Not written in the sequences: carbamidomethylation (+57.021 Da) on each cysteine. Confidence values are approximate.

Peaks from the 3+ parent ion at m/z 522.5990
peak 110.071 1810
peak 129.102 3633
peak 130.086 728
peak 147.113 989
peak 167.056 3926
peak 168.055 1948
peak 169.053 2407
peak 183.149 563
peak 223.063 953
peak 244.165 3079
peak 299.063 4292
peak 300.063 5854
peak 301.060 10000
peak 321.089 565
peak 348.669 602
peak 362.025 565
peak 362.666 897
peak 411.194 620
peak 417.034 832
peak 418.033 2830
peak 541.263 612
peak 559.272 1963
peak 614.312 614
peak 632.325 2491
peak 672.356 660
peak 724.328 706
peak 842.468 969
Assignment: KAHEEEPIEQVEK
Match probability: 90%
Modifications: none
Chemical formula: C67H108N18O25
Monoisotopic mass: 1564.7733 Da
Mass error: +1.2 ppm
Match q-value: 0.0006
Precursor neutral mass: 1564.775 Da
Order not shown by the fragments: K1-E6, E9-E12
Assigned peaks: 129.102 -> y1-H2O, 632.325 -> y5, 110.071 -> Imm-H, 147.113 -> y1, 842.468 -> y7, 362.666 -> b6++, 130.086 -> y1-NH3, 724.328 -> b6, 411.194 -> b7++, 614.312 -> y5-H2O

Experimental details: Sampled organism(s): Caenorhabditis elegans. Recorded for this sample: material: whole animals, neuronal proteins labelled by TurboID; genotype: pkc-1(nj3) loss of function; pan-neuronal TurboID; time: young adult; extract: streptavidin-enriched proteins, total peptides. Cleaved with trypsin. The spectra come from Q Exactive HF, and fragmentation was by HCD.